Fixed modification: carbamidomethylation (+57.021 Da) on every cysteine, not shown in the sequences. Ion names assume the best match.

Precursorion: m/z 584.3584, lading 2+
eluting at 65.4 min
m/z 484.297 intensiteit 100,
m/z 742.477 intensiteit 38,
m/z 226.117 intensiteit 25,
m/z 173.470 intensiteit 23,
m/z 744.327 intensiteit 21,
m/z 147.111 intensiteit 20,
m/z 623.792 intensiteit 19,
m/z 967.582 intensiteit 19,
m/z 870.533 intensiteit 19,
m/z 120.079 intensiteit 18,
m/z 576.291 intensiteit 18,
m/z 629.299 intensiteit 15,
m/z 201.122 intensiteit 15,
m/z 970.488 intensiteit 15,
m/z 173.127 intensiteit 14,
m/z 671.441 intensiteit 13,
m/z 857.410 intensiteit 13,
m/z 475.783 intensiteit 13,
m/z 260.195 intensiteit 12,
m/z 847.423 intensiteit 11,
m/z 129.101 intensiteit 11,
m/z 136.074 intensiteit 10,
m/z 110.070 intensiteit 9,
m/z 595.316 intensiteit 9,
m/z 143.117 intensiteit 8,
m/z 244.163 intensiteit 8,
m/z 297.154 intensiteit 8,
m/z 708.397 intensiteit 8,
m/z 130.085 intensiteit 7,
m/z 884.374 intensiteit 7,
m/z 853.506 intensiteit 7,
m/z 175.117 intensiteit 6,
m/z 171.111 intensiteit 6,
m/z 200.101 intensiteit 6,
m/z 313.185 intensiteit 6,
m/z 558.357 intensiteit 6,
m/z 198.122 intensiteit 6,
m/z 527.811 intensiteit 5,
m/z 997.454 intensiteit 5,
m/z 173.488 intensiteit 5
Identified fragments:
147.111: y1 +K
260.195: y2 +I
558.357: y5 +NAI
671.441: y6 +L
742.477: y7 +A
870.533: y8 +Q
967.582: y9 +P
484.297: y9^2+
527.811: y10^2+ +S
201.122: b2 +IS
129.101: y1-18
130.085: y1-17
853.506: y8-17
475.783: y9-17^2+
173.127: a2
198.122: internal-PQ-28
226.117: internal-PQ
297.154: internal-PQA
595.316: internal-PQALNA
Rank 1: ISPQALNAIIK
How sure: 99%
Not ruled out: nothing close
Mods: none | Calculated mass: 1166.7023 Da | Mass error: -0.1 ppm | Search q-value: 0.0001 | Measured neutral mass: 1166.702 Da
Likely interfering peptide: QALLDSGYFR (2+), giving y1 175.117, b2 200.101, b3 313.185, y5 629.299, y6 744.327, y7 857.410, y8 970.488

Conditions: Organism(s): Labeo rohita. Experimental condition: material: intestine tissue; treatment: vehicle (PBS injection); time: 48 hours post infection. The sample was digested using trypsin. Tandem mass spectra were obtained on Orbitrap Fusion by means of HCD fragmentation.